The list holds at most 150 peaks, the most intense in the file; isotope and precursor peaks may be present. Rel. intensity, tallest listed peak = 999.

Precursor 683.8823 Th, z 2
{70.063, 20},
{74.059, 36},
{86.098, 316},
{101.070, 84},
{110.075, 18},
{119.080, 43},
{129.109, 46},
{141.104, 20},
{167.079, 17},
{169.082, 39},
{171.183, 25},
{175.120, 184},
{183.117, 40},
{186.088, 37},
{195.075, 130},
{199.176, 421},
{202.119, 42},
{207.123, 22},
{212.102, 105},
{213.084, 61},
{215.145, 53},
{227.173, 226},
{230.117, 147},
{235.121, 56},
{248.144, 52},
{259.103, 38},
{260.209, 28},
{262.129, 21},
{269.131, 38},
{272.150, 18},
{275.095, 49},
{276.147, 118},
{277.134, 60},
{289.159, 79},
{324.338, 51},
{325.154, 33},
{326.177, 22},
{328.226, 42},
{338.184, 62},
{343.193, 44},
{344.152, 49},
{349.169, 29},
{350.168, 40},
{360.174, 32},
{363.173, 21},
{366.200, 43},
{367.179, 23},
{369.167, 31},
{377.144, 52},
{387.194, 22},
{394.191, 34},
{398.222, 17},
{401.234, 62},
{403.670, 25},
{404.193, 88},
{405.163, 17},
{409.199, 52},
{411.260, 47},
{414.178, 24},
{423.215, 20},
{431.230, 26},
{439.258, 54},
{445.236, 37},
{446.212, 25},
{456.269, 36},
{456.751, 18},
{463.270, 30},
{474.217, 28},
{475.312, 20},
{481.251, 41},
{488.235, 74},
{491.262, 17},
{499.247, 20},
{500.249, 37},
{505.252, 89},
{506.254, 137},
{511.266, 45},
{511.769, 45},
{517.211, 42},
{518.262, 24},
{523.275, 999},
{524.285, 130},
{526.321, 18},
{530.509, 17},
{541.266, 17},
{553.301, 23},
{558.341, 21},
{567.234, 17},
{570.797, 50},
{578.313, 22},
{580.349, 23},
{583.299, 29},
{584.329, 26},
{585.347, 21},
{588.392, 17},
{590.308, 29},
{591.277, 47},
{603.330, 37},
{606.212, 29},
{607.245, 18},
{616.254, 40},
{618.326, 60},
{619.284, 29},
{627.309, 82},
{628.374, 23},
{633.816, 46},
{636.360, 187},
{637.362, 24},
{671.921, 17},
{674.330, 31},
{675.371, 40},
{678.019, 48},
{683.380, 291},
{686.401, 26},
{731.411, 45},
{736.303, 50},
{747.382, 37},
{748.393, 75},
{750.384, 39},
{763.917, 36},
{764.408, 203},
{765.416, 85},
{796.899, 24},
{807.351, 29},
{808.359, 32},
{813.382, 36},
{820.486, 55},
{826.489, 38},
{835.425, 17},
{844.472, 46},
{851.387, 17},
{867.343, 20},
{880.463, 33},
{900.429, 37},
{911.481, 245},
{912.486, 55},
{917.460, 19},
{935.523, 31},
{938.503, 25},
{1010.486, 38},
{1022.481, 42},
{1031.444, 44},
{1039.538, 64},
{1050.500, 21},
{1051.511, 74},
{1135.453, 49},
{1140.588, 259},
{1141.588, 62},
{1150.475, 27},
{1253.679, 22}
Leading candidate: IITQFQIPHNR
P(correct): 99%
PTMs: none
Mass error: -1.2 ppm
Matched intensity: 52%
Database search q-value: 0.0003
Measured neutral mass: 1365.750 Da
Residues the ladder does not order: P8-H9
Interpreted peaks: y4 523.275, a2 199.176, imm. L/I 86.098, y9 1140.588, y7 911.481, b2 227.173, y6 764.408, y5 636.360, y1 175.120, y4-NH3 506.254, y4 isotope 524.285, int. QFQ 404.193, y6 isotope 765.416, imm. Q 101.070, y2 289.159, y8 1039.538, y9 isotope 1141.588, y10-H2O++ 618.326, int. PH 235.121, y7 isotope 912.486, b4-NH3 439.258, y3-NH3 409.199, y9++ 570.797, imm. R 129.109, b7 844.472, y8-NH3++ 511.769, b6 731.411, int. ITQ 343.193, b3 328.226, y8-NH3 1022.481, precursor-NH3++ 675.371, b7-H2O 826.489, b5 603.330, y6-NH3 747.382, imm. T 74.059, b4 456.269, y5 isotope 637.362, int. PH-CO 207.123, y10 1253.679, b5-H2O 585.347, imm. P 70.063

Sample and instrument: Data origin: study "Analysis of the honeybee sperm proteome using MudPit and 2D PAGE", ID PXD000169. Sample origin: Apis mellifera. Experimental condition: material: sperm; time: adult male, 2-3 weeks after emergence; method: MudPIT, strong cation exchange then C18, Agilent QTOF. Peptides were produced with trypsin as the protease.